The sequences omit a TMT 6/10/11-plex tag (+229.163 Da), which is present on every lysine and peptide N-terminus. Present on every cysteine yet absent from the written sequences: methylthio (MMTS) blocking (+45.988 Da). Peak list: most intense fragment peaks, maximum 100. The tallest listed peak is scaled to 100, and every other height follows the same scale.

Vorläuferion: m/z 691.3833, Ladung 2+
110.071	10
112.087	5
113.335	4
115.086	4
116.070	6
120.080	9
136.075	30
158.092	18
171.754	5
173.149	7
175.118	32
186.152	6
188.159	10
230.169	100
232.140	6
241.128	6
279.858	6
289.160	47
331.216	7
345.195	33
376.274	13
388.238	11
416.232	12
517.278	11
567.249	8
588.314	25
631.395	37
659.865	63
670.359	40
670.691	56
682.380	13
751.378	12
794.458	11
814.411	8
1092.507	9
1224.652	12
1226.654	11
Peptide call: DATAYPSAK
Certainty: 90%
Runners-up: nothing close
Molecular formula: C56[13C]8H102N12[15N]2O19; Calculated monoisotopic mass: 1380.7655 Da; Share of listed intensity explained: 44%; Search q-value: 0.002; Taxon: Rattus norvegicus; Order not fixed by the main ion series: P6-A8
Assigned peaks: 136.075: imm(Y), 230.169: cleaved tag, 345.195: b1, 376.274: y1, 388.238: a2, 416.232: b2, 517.278: b3, 588.314: b4, 631.395: y4, 682.380: precursor-H2O^2, 751.378: b5, 794.458: y5

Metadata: Species in the dataset: Mus musculus and Rattus norvegicus. Digestion was done with trypsin. Acquisition instrument: Q Exactive HF.